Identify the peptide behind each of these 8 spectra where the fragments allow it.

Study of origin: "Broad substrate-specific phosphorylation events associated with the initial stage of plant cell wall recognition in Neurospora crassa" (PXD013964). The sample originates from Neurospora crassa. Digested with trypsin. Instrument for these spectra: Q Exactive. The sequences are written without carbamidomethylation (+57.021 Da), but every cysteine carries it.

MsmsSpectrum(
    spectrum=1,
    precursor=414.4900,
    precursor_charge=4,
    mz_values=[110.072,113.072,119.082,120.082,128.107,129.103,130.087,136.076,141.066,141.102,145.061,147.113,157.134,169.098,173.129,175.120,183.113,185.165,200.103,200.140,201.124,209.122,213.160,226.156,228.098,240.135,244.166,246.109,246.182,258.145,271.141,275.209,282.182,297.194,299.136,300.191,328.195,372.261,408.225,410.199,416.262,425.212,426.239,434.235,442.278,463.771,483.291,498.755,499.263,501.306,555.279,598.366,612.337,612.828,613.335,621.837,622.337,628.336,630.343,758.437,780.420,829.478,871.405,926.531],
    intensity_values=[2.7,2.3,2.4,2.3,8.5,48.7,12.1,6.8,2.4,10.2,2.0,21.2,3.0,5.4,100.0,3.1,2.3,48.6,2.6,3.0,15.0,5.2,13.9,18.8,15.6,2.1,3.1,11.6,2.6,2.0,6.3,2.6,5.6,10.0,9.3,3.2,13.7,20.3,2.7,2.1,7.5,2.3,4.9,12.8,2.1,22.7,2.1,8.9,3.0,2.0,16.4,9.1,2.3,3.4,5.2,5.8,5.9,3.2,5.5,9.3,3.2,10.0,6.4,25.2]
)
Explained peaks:
147.11 → y1+
275.21 → y2+
372.26 → y3+
501.31 → y4+
630.34 → y5+
758.44 → y6+
829.48 → y7+
926.53 → y8+
463.77 → y8++
621.84 → y12++
213.16 → b2+
300.19 → b3+
129.10 → y1-H2O+
130.09 → y1-NH3+
483.29 → y4-H2O+
612.34 → y5-H2O+
612.83 → y12-H2O++
613.34 → y12-NH3++
282.18 → b3-H2O+
185.17 → a2+
228.10 → internal-SGT-H2O
240.14 → internal-APA
246.11 → internal-SGT
258.15 → internal-ISG
297.19 → internal-PAK
555.28 → internal-PAKEE
622.34 → y12++ isotope
Possible peptides:
1) VLSISGTAPAKEEPKK [99%]
Monoisotopic mass: 1653.9301 Da
Taxon: Neurospora crassa
Order not fixed by the main ion series: V1-L2, S5-A8

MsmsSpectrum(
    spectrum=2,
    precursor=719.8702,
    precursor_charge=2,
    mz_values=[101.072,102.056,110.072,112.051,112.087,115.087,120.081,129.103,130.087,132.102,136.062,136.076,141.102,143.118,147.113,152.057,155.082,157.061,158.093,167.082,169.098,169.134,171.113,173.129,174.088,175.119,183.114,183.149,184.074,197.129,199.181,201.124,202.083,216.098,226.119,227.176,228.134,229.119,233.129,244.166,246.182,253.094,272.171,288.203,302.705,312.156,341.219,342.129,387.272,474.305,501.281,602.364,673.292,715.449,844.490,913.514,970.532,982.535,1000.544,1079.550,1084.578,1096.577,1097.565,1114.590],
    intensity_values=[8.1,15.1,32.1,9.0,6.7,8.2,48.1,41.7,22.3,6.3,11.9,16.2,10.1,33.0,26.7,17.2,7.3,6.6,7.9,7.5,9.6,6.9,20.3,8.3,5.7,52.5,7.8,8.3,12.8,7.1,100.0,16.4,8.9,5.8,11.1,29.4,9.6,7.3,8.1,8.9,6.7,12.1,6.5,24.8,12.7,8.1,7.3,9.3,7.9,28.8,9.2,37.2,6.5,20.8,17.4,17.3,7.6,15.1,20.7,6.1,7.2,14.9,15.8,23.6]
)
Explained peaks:
175.12 → y1+
288.20 → y2+
387.27 → y3+
474.31 → y4+
602.36 → y5+
715.45 → y6+
844.49 → y7+
227.18 → b2+
341.22 → b3+
158.09 → y1-NH3+
913.51 → y8-H3PO4+
1000.54 → y9-H3PO4+
1114.59 → y10-H3PO4+
199.18 → a2+
101.07 → Imm-Q
102.06 → Imm-E
112.09 → Imm-R-NH3
Possible peptides:
1) LINSS[+79.9663]EIQSVLR [90%]
2) LINS[+79.9663]SEIQSVLR [10%]
The doubt is over which residue is modified.
Monoisotopic mass: 1437.7229 Da
Taxon: Neurospora crassa
Order not fixed by the main ion series: S4-S5

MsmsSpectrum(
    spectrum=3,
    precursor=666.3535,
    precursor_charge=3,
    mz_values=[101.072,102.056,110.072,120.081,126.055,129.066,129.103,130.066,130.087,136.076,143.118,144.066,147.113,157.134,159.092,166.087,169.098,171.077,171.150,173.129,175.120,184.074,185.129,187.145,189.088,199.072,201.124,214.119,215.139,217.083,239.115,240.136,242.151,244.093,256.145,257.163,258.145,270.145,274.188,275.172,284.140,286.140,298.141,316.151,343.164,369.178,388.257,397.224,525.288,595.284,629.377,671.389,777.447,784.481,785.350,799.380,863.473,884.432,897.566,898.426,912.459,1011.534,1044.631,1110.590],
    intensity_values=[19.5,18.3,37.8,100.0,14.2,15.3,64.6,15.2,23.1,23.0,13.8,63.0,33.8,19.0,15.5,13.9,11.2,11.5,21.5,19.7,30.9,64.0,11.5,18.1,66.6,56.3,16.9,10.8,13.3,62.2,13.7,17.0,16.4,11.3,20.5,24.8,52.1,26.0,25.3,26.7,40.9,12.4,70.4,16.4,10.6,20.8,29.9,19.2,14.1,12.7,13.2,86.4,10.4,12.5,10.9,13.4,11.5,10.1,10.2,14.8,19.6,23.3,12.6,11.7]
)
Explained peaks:
147.11 → y1+
275.17 → y2+
388.26 → y3+
671.39 → y5+
784.48 → y6+
897.57 → y7+
1044.63 → y8+
217.08 → b2+
316.15 → b3+
129.10 → y1-H2O+
130.09 → y1-NH3+
257.16 → y2-H2O+
258.15 → y2-NH3+
199.07 → b2-H2O+
298.14 → b3-H2O+
189.09 → a2+
173.13 → internal-TV-CO
201.12 → internal-TV
214.12 → internal-VN
239.12 → internal-TH
242.15 → internal-LQ
244.09 → internal-NE
256.15 → internal-PW-CO
284.14 → internal-PW
343.16 → internal-VNE
397.22 → internal-IPW
525.29 → internal-PWLQ
101.07 → Imm-Q
102.06 → Imm-E
110.07 → Imm-H
120.08 → Imm-F
159.09 → Imm-W
Possible peptides:
1) DTVVNEGTHFLIPWLQK [99%]
Monoisotopic mass: 1996.0418 Da
Taxon: Neurospora crassa
Order not fixed by the main ion series: D1-T2, V4-H9, P13-W14

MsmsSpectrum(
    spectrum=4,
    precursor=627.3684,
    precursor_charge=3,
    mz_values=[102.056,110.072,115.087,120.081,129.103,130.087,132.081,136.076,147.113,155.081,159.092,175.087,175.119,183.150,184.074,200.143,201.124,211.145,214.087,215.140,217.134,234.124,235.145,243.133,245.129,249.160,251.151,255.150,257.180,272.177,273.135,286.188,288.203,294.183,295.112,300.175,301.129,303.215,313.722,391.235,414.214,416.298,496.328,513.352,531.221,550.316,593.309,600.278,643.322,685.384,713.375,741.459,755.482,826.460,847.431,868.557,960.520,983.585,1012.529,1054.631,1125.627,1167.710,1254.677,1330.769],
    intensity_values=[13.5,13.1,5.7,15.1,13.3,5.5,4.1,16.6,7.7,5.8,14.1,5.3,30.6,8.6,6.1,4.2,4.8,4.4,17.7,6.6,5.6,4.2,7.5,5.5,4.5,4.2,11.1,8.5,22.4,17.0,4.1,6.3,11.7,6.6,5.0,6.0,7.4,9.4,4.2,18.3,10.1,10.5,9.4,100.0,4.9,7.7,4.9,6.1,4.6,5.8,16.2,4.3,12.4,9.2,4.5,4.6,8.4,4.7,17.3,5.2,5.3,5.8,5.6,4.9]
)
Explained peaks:
175.12 → y1+
303.22 → y2+
416.30 → y3+
513.35 → y4+
257.18 → y4++
313.72 → y5++
755.48 → y6+
868.56 → y7+
983.59 → y8+
1054.63 → y9+
1167.71 → y10+
1330.77 → y11+
300.18 → b2+
550.32 → b4+
713.38 → b5+
826.46 → b6+
1012.53 → b8+
1125.63 → b9+
286.19 → y2-NH3+
200.14 → y3-NH3++
496.33 → y4-NH3+
272.18 → a2+
685.38 → a5+
183.15 → internal-IP-CO
211.15 → internal-IP
215.14 → internal-LE-CO
243.13 → internal-LE
251.15 → internal-LH
273.14 → internal-HY-CO
301.13 → internal-HY
414.21 → internal-LHY
102.06 → Imm-E
110.07 → Imm-H
136.08 → Imm-Y
159.09 → Imm-W
Possible peptides:
1) WILHYIADLEIPIKR [99%]
Monoisotopic mass: 1879.0720 Da
Taxon: Neurospora crassa
Order not fixed by the main ion series: W1-I2, L3-H4

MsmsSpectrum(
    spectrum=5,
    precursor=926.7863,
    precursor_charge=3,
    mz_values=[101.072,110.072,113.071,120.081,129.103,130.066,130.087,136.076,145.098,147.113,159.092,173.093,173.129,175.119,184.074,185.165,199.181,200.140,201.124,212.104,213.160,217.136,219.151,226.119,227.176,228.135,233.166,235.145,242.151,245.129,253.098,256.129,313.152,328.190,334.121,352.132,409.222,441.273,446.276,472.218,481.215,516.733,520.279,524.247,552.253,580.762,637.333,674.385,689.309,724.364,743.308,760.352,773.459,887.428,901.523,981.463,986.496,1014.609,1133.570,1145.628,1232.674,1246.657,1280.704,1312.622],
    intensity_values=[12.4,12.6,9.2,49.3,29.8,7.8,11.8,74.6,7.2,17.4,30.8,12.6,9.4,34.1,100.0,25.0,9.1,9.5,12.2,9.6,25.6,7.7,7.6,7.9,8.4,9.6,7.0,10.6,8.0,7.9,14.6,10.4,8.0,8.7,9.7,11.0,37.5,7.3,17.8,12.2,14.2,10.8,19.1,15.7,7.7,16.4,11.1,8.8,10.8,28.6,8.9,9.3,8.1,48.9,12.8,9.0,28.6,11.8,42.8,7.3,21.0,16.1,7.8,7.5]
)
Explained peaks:
175.12 → y1+
409.22 → y3+
524.25 → y4+
637.33 → y5+
724.36 → y6+
887.43 → y7+
986.50 → y8+
1133.57 → y9+
1246.66 → y10+
334.12 → b2+
689.31 → b6+
760.35 → b7+
145.10 → internal-AT-CO
173.09 → internal-AT
173.13 → internal-SL-CO
199.18 → internal-LL-CO
200.14 → internal-NL-CO
201.12 → internal-SL
227.18 → internal-LL
228.14 → internal-NL
120.08 → Imm-F
136.08 → Imm-Y
159.09 → Imm-W
Possible peptides:
1) WM[+15.9949]AGNLASGGAAGATSLLFVYSLDYAR [90%]
Monoisotopic mass: 2777.3483 Da
Taxon: Neurospora crassa
Order not fixed by the main ion series: W1-M2, A3-L6, S8-L17, Y25-A26

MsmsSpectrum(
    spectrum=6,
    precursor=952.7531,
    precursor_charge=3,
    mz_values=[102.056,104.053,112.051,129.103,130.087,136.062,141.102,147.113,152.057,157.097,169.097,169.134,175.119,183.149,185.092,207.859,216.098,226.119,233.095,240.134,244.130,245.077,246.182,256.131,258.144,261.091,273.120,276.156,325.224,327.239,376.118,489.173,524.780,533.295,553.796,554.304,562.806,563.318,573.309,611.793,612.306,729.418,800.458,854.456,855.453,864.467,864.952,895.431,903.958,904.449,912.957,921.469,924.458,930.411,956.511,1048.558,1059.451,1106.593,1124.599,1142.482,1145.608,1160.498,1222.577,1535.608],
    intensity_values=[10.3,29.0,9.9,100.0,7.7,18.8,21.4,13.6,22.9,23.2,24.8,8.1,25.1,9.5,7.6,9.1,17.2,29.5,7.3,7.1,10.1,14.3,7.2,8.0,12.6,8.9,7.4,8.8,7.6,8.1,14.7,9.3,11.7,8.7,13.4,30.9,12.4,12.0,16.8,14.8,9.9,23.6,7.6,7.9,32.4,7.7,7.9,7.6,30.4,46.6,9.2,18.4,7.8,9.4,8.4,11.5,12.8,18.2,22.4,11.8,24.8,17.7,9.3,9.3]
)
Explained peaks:
147.11 → y1+
276.16 → y2+
533.30 → y4+
729.42 → y6+
800.46 → y7+
1222.58 → y11+
611.79 → y11++
327.24 → b3+
930.41 → b8+
1059.45 → b9+
1160.50 → b10+
1535.61 → b13+
129.10 → y1-H2O+
130.09 → y1-NH3+
258.14 → y2-H2O+
956.51 → y9-H3PO4+
1124.60 → y11-H3PO4+
562.81 → y11-H3PO4++
1142.48 → b10-H2O+
256.13 → internal-PAS
325.22 → internal-PVK
376.12 → internal-MED
102.06 → Imm-E
104.05 → Imm-M
Possible peptides:
1) KVVEDDEDETMEDVPASS[+79.9663]APVKEEK [50%]
2) KVVEDDEDETMEDVPAS[+79.9663]SAPVKEEK [45%]
The doubt is over which residue is modified.
Taxon: Neurospora crassa

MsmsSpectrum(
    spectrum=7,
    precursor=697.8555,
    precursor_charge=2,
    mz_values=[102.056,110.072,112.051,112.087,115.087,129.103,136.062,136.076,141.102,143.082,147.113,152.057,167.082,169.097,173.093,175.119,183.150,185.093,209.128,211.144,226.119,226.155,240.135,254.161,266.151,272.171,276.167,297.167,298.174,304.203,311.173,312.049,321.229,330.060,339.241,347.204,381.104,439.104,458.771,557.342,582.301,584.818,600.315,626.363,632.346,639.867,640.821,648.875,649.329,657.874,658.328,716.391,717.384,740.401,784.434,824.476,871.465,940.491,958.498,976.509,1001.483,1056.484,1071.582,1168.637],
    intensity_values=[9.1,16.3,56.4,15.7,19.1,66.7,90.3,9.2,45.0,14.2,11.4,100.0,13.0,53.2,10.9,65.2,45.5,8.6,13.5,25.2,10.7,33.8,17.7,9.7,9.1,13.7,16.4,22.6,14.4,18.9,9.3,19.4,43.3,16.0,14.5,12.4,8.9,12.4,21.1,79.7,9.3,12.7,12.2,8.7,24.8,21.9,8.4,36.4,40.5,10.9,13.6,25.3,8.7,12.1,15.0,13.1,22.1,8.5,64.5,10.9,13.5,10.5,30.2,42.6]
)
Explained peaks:
175.12 → y1+
276.17 → y2+
347.20 → y3+
557.34 → y5+
226.16 → b2+
339.24 → b3+
626.36 → y6-H3PO4+
784.43 → y8-H3PO4+
871.47 → y9-H3PO4+
958.50 → y10-H3PO4+
1071.58 → y11-H3PO4+
1168.64 → y12-H3PO4+
584.82 → y12-H3PO4++
209.13 → b2-NH3+
321.23 → b3-H2O+
740.40 → b8-H3PO4+
298.17 → internal-PLS
112.09 → Imm-R-NH3
Possible peptides:
1) KPLSSSAS[+79.9663]PLATR [95%]
Monoisotopic mass: 1393.6966 Da
Taxon: Neurospora crassa
Order not fixed by the main ion series: K1-P2, S4-S8, P9-L10

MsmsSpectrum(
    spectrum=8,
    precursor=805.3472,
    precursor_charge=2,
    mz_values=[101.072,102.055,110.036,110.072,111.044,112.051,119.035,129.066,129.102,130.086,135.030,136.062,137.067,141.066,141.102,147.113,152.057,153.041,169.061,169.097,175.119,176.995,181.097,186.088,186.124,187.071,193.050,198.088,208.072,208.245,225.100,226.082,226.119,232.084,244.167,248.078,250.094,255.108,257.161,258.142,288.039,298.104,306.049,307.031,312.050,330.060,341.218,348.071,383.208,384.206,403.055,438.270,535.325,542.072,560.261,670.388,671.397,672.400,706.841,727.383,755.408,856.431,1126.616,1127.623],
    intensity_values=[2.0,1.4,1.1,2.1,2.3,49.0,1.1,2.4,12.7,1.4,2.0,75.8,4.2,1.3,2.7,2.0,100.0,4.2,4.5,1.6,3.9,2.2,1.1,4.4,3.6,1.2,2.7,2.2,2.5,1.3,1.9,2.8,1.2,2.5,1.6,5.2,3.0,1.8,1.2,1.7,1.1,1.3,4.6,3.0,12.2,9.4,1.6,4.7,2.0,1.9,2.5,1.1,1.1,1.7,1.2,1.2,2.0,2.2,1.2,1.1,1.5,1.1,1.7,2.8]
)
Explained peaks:
147.11 → y1+
244.17 → y2+
341.22 → y3+
438.27 → y4+
535.33 → y5+
225.10 → b2+
129.10 → y1-H2O+
130.09 → y1-NH3+
101.07 → Imm-Q
110.07 → Imm-H
Possible peptides:
1) SHS[+79.9663]QS[+79.9663]PPPPPPPPK [55%]
2) S[+79.9663]HSQS[+79.9663]PPPPPPPPK [35%]
The doubt is over which residue is modified.
Taxon: Neurospora crassa